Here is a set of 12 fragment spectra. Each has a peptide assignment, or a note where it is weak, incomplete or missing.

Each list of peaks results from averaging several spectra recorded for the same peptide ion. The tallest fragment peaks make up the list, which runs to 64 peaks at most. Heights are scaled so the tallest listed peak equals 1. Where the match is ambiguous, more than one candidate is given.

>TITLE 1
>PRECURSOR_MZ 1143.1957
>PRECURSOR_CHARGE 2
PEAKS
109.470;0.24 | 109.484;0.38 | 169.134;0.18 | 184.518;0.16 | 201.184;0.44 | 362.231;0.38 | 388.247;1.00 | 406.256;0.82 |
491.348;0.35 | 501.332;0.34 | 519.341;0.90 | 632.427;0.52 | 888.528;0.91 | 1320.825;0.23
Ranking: {"[iTRAQ8plex]-TLLFGEK[iTRAQ8plex]PVTVFGIR": 0.90}
Fragment ions: b1 = 406.26, a2 = 491.35, b2-H2O = 501.33, b2 = 519.34, b3 = 632.43, y8 = 888.53, y9 = 1320.83

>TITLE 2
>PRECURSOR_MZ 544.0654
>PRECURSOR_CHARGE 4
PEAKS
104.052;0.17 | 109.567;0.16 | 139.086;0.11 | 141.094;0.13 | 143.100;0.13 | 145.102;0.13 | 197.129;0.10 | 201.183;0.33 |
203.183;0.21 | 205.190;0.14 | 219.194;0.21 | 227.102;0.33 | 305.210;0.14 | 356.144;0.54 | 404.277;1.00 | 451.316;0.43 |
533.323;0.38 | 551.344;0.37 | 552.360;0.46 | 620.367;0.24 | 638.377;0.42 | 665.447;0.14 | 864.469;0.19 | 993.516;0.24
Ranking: {"[iTRAQ8plex]-VFSPEEISAMILTK[iTRAQ8plex]": 0.99}
Fragment ions: imm. M = 104.05, internal-PE = 227.10, whole tag = 305.21, internal-PEE = 356.14, b1 = 404.28, y1 = 451.32, b2 = 551.34, y2 = 552.36, b3-H2O = 620.37, b3 = 638.38, y3 = 665.45, b5 = 864.47, b6 = 993.52

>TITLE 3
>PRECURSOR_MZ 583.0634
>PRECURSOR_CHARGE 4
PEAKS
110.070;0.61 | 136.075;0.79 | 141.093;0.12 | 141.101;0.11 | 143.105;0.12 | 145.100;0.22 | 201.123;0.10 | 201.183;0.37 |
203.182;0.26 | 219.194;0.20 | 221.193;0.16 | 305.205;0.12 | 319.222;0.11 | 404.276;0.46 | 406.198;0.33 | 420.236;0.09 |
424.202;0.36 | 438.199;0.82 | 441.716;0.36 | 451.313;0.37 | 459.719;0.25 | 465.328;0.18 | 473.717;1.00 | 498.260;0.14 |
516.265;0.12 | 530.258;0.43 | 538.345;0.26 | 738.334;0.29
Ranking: {"[iTRAQ8plex]-DNGM[Oxidation]HALIIYDDLSK[iTRAQ8plex]": 0.99}
Protein match: ATP synthase subunit alpha, mitochondrial (ATPA, P92549)
Position in protein: 262-276
Fragment ions: imm. H = 110.07, imm. Y = 136.08, internal-LS = 201.12, whole tag = 305.21, b1 = 420.24, b5++ = 438.20, y1 = 451.31, b6++ = 473.72, b2-H2O = 516.27, b7++ = 530.26, y2 = 538.35, b4 = 738.33

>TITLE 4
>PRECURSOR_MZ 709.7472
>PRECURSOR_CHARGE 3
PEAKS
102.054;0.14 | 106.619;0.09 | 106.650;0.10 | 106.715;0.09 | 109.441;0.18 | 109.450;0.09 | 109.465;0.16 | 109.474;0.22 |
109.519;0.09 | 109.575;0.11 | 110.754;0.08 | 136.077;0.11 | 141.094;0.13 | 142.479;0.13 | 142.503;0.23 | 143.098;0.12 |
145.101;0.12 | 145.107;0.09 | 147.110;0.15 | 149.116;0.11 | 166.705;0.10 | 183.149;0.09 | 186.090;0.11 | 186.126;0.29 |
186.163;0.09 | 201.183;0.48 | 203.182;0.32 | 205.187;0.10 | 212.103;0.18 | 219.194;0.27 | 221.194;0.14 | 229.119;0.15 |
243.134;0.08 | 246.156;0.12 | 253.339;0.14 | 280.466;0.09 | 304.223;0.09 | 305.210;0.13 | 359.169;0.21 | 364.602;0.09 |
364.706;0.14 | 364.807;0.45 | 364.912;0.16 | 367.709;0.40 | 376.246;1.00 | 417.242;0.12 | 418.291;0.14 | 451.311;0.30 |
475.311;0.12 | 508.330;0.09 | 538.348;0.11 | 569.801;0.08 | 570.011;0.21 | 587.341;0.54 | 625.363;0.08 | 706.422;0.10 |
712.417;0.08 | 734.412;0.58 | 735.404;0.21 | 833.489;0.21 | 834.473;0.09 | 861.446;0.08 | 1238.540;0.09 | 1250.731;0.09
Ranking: {"[iTRAQ8plex]-APNFVVELIQSSSK[iTRAQ8plex]": 0.99}
Protein match: Red chlorophyll catabolite reductase, chloroplastic (RCCR, Q8LDU4)
Position in protein: 148-161
Fragment ions: imm. E = 102.05, whole tag = 305.21, internal-PNF = 359.17, b1 = 376.25, y1 = 451.31, y2 = 538.35, b3 = 587.34, y3 = 625.36, a4 = 706.42, y4 = 712.42, b4 = 734.41, b4 iso1 = 735.40, b5 = 833.49

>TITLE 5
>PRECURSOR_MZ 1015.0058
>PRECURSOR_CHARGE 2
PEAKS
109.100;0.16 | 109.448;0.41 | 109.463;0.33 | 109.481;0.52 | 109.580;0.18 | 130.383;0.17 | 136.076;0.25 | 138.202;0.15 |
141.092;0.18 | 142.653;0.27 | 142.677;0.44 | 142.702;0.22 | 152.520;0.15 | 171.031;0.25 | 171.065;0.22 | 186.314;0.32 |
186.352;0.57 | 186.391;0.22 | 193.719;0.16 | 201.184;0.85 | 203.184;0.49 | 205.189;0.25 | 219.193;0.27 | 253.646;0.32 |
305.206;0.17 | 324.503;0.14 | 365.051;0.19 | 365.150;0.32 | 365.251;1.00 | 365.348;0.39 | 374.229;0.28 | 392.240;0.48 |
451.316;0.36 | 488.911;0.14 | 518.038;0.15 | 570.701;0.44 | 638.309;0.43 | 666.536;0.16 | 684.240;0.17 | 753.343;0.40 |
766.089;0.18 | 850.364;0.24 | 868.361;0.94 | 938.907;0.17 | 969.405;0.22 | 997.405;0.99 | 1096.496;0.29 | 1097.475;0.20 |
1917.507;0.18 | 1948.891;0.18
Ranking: {"[iTRAQ8plex]-SMDDDEVFTYAK[iTRAQ8plex]": 0.99}
Protein match: Pyridoxal 5'-phosphate synthase subunit PDX1.1 (PDX11, O80448)
Position in protein: 193-204
Fragment ions: imm. Y = 136.08, whole tag = 305.21, b1 = 392.24, y1 = 451.32, b3 = 638.31, b4 = 753.34, b5 = 868.36, a6 = 969.41, b6 = 997.41

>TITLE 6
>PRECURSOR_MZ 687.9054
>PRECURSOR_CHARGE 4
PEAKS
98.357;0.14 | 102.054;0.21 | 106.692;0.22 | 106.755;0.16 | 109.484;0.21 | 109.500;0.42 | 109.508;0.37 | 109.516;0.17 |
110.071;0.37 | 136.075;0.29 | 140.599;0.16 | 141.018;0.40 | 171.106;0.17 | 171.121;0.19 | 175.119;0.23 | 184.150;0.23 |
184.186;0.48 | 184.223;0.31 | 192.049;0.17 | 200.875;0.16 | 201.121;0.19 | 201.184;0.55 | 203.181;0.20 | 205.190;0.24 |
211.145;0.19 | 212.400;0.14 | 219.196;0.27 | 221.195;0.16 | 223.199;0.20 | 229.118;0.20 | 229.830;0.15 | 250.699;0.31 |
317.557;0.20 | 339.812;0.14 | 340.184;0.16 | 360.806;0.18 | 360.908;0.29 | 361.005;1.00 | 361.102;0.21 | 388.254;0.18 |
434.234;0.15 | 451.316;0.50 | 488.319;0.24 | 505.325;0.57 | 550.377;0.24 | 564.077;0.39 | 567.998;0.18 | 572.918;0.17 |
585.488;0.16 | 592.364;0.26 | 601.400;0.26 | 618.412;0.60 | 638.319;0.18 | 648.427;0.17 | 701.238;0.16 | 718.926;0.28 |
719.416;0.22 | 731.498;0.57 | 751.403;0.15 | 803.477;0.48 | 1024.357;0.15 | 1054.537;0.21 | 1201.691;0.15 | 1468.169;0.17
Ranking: {"[iTRAQ8plex]-TVLIPIAHGTEPLEAVAMITVLR": 0.90}
Protein match: Protein DJ-1 homolog A (DJ1A, Q9FPF0)
Position in protein: 7-29
Fragment ions: imm. E = 102.05, imm. H = 110.07, y1 = 175.12, internal-EPL = 340.18, y4 = 488.32, b2 = 505.33, y5 = 601.40, b3 = 618.41, b11++ = 718.93, b11++ iso1 = 719.42, b4 = 731.50, y7 = 803.48

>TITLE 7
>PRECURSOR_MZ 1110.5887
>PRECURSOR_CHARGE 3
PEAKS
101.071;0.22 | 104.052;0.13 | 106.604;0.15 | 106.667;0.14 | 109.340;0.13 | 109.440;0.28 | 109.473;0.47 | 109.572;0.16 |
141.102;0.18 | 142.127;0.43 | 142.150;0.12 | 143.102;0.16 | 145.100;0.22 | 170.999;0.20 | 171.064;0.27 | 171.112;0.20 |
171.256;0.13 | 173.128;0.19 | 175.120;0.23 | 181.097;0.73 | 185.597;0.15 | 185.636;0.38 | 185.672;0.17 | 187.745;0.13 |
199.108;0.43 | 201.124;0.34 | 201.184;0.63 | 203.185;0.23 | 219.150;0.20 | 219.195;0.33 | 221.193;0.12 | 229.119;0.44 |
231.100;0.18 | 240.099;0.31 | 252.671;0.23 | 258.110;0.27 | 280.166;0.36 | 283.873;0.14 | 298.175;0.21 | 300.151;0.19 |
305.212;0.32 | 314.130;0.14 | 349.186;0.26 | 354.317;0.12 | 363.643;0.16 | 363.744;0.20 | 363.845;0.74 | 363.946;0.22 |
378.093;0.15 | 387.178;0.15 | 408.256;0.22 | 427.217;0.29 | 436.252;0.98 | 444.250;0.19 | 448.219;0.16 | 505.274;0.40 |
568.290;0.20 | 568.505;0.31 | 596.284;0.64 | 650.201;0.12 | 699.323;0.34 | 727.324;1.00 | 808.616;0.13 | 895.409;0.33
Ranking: {"[iTRAQ8plex]-MC[Carbamidomethyl]MPAPTVEQFVEAVTETVLANK[iTRAQ8plex]R": 0.60, "anything else": 0.40}
Fragment ions: imm. Q = 101.07, imm. M = 104.05, y1 = 175.12, internal-PTV-H2O = 280.17, internal-PTV = 298.18, internal-VEA = 300.15, whole tag = 305.21, a1 = 408.26, internal-PTVE = 427.22, b1 = 436.25, a2 = 568.29, b2 = 596.28, a3 = 699.32, b3 = 727.32, b5 = 895.41

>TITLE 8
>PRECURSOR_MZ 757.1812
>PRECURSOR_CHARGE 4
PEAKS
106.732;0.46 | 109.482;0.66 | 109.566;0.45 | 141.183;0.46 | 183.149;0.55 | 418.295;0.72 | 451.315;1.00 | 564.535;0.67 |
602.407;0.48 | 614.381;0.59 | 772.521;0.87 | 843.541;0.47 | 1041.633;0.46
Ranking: {"[iTRAQ8plex]-LALGLAESVSQSTPIAAAANELYK[iTRAQ8plex]": 0.90}
Protein match: Glyoxylate/succinic semialdehyde reductase 2, chloroplastic (GLYR2, F4I907)
Position in protein: 308-331
Fragment ions: b1 = 418.30, y1 = 451.32, b3 = 602.41, y2 = 614.38, b5 = 772.52, b6 = 843.54, b8-H2O = 1041.63

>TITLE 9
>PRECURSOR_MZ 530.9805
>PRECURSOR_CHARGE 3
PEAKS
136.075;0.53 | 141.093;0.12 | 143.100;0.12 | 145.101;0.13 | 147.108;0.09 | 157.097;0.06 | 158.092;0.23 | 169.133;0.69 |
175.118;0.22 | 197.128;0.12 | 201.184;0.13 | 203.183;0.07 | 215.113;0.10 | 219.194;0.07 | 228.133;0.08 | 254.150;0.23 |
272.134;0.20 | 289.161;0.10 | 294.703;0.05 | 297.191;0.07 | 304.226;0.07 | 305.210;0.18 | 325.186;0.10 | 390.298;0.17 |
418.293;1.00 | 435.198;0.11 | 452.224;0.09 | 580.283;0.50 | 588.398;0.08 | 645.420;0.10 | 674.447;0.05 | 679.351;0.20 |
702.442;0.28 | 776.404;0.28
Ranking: {"[iTRAQ8plex]-IIGGGLPVGAYGGR": 0.99}
Fragment ions: imm. Y = 136.08, internal-VG = 157.10, y1-NH3 = 158.09, internal-PV-CO = 169.13, y1 = 175.12, internal-PV = 197.13, y2-NH3 = 215.11, internal-IGG = 228.13, internal-PVG = 254.15, y3-NH3 = 272.13, y3 = 289.16, whole tag = 305.21, internal-GGLP = 325.19, a1 = 390.30, b1 = 418.29, y4-NH3 = 435.20, y4 = 452.22, y6 = 580.28, b3 = 588.40, b4 = 645.42, a5 = 674.45, y7 = 679.35, b5 = 702.44, y8 = 776.40

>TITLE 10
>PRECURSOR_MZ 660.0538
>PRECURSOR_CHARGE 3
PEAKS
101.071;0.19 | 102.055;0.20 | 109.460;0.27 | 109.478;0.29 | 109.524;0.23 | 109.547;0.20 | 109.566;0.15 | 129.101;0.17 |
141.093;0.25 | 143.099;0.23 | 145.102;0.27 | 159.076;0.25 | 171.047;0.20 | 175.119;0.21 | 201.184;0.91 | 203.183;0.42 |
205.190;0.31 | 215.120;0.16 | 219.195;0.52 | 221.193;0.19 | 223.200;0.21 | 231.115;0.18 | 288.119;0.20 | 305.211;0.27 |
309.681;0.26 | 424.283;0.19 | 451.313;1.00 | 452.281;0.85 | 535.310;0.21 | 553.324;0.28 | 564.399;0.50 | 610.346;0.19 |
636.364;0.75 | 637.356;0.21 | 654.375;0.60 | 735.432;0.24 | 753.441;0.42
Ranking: {"[iTRAQ8plex]-FTTVQFTGEVLK[iTRAQ8plex]": 0.99}
Fragment ions: imm. Q = 101.07, imm. E = 102.06, internal-TG = 159.08, internal-TGE = 288.12, whole tag = 305.21, a1 = 424.28, y1 = 451.31, b1 = 452.28, b2-H2O = 535.31, b2 = 553.32, y2 = 564.40, b3-H2O = 636.36, b3-H2O iso1 = 637.36, b3 = 654.38, b4-H2O = 735.43, b4 = 753.44

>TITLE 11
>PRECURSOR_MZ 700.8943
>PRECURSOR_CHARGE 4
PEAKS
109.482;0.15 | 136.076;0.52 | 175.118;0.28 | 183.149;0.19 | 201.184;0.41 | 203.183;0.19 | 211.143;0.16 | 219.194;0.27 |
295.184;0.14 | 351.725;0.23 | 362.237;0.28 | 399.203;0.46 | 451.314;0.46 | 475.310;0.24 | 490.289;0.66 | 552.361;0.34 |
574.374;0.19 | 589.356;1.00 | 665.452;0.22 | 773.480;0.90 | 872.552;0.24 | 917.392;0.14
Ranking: {"[iTRAQ8plex]-GQVLAVVGGGDTATEEALYLTK[iTRAQ8plex]": 0.90}
Protein match: NADPH-dependent thioredoxin reductase 3 (NTRC, O22229)
Position in protein: 229-250
Fragment ions: imm. Y = 136.08, b1 = 362.24, y1 = 451.31, b2 = 490.29, y2 = 552.36, b3 = 589.36, y3 = 665.45, b5 = 773.48, b6 = 872.55

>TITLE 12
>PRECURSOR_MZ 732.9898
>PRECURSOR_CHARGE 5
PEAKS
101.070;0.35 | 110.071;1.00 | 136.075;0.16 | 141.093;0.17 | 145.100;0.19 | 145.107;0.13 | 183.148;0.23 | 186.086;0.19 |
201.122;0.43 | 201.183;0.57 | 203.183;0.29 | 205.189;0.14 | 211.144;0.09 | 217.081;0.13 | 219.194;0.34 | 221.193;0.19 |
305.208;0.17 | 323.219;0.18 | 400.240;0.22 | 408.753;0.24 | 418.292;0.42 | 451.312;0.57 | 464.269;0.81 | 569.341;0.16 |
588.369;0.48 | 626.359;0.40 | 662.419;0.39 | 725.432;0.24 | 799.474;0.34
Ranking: {"[iTRAQ8plex]-IMIHQPLGGAQGGQTDIDIQANEMLHHK[iTRAQ8plex]": 0.90}
Protein match: ATP-dependent Clp protease proteolytic subunit 5, chloroplastic (CLPP5, Q9S834)
Position in protein: 215-242
Fragment ions: imm. Q = 101.07, imm. H = 110.07, internal-PL-CO = 183.15, internal-QG = 186.09, internal-PL = 211.14, internal-TD = 217.08, whole tag = 305.21, b4++ = 400.24, b1 = 418.29, y1 = 451.31, b5++ = 464.27, b7++ = 569.34, y2 = 588.37, b9++ = 626.36, b3 = 662.42, y3 = 725.43, b4 = 799.47

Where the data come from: The biological material was derived from Arabidopsis thaliana. Fragment ions were generated by HCD.